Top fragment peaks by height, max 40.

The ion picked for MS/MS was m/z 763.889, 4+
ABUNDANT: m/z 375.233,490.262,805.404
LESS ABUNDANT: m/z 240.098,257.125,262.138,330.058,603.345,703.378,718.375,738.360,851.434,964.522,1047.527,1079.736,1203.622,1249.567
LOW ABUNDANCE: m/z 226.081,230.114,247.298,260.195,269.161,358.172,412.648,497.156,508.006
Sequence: ISNAHSQLLTQLQQQLSDNQSDIDSLR
Chance of being right: 90%
Formula: C126H210N40O48 | Calculated monoisotopic mass: 3051.5221 Da | Share of listed intensity explained: 73% | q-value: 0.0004
Marked peaks: 230.11 (internal TQ), 257.13 (internal QQ), 262.14 (b5^2), 375.23 (y3), 490.26 (y4), 603.35 (y5), 718.38 (y6), 738.36 (b7), 805.40 (y7), 851.43 (b8), 964.52 (b9), 1249.57 (y11)

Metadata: Proteomics-type runs of Bacillus samples. Recorded for this sample: organism: Bacillus sp. Proteins were proteolysed with trypsin.